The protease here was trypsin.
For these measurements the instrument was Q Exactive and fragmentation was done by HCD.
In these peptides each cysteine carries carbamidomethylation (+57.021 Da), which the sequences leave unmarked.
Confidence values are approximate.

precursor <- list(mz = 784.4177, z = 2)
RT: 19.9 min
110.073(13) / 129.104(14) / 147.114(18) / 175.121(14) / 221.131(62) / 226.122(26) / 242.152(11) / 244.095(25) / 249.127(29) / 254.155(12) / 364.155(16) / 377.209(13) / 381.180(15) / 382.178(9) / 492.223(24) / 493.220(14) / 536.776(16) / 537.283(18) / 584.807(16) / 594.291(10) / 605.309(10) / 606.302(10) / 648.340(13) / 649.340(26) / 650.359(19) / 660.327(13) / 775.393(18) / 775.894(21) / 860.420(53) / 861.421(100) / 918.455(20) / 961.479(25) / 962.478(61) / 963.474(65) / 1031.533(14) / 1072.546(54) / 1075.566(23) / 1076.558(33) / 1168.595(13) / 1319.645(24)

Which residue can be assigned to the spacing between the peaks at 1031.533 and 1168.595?
The observed gap, 137.062, agrees with the residue mass of histidine (H), 137.059.

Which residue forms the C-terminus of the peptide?
It is lysine (K).

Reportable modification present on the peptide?
No modification to report.

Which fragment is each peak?
147.114 (y1+ +K), 377.209 (y3+ +TE), 492.223 (y4+ +D), 605.309 (y5+ +I), 918.455 (y8+ +QNA), 1031.533 (y9+ +I), 1168.595 (y10+ +H), 584.807 (y10++), 537.283 (b5+), 650.359 (b6+ +I), 129.104 (y1-H2O+), 775.393 (parent-H2O++), 775.894 (parent-NH3++), 110.073 (imm(H))

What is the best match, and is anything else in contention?
1) ASIQHIQNAIDTEK (confidence 99%)

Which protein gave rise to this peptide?
ATP synthase peripheral stalk subunit b, mitochondrial (ATP5PB, P24539), residues 141 to 154.